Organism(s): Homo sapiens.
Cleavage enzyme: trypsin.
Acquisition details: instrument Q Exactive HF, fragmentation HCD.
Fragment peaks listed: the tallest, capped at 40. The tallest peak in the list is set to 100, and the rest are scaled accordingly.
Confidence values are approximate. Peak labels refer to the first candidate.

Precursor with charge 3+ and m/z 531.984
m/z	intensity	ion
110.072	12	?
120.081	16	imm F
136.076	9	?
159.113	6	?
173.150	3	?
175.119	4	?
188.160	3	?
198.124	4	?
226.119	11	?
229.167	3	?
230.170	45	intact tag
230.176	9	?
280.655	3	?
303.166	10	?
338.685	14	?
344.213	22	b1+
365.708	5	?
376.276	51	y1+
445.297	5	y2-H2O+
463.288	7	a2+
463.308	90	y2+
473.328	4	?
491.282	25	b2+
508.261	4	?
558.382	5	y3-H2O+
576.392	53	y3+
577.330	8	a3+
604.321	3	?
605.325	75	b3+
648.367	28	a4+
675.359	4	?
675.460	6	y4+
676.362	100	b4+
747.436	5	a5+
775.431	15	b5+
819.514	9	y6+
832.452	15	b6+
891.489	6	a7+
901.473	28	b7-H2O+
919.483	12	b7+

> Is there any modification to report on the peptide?
Yes. On the peptide: a TMT 6/10/11-plex tag on the N-terminus and a TMT 6/10/11-plex tag on K11.

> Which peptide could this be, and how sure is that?
(tmt)-NFNAVGSVLSK(tmt)
Confidence: 99%

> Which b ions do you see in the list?
b1, b2, b3, b4, b5, b6 and b7.

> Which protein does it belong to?
Vacuolar protein sorting-associated protein 33A (VPS33A, Q96AX1), residues 303 to 313.

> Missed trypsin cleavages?
None were missed.